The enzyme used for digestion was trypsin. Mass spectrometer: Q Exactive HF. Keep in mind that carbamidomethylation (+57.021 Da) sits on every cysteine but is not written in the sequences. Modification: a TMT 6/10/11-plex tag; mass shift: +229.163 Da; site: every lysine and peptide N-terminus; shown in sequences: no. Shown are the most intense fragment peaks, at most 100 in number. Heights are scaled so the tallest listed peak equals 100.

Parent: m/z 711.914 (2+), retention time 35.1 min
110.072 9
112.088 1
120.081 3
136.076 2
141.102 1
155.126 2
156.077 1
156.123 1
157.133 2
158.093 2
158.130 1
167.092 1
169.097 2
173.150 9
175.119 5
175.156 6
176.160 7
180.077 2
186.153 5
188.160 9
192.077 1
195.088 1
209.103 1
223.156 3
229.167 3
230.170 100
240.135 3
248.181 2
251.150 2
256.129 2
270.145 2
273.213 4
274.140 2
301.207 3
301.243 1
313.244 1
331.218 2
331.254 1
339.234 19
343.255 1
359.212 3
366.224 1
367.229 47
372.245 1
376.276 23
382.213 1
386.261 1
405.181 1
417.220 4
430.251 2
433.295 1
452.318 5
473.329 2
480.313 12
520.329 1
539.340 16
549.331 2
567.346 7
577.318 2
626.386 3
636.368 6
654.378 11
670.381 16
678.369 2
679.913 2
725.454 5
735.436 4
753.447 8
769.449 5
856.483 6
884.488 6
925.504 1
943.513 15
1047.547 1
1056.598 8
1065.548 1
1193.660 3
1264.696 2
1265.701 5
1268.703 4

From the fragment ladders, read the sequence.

The precursor at m/z 711.914, charge 2+, has a neutral mass of 1421.813 Da.

y ladder from the C-terminus, baseline water + proton = 19.018:
y1 376.276: +357.258 = K(+229.16)
y2 539.340: +163.064 = Y
y3 670.381: +131.041 = M
y4 769.449: +99.068 = V
y5 856.483: +87.034 = S
y6 943.513: +87.030 = S
y7 1056.598: +113.085 = L/I
Last y ion to MH+: 366.22 = H with the terminal +229.16

For the b series, read from the N-terminus and start from a proton (1.007):
b1 367.229: +366.222 = H with the terminal +229.16
b2 480.313: +113.084 = L/I
b3 567.346: +87.033 = S
b4 654.378: +87.032 = S
b5 753.447: +99.069 = V
b6 884.488: +131.041 = M
b7 1047.547: +163.059 = Y
From the last b ion to the whole peptide (MH+ - H2O): 357.26 = K(+229.16)

The peptide comes out as HISSVMYK, calculated mass 1421.811 Da. The mass differences alone cannot distinguish L from I.

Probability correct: 99%
Ion assignments: y1 = 376.28, y2 = 539.34, y3 = 670.38, y4 = 769.45, y5 = 856.48, y6 = 943.51, y7 = 1056.60, b1 = 367.23, b2 = 480.31, b3 = 567.35, b4 = 654.38, b5 = 753.45, b6 = 884.49, b7 = 1047.55, y6-H2O = 925.50, b3-H2O = 549.33, b4-H2O = 636.37, b5-H2O = 735.44, a1 = 339.23, a2 = 452.32, a4 = 626.39, a5 = 725.45, SSV-H2O internal = 256.13, SSV internal = 274.14, SSVM internal = 405.18, Imm-H = 110.07, Imm-Y = 136.08, cleaved tag = 230.17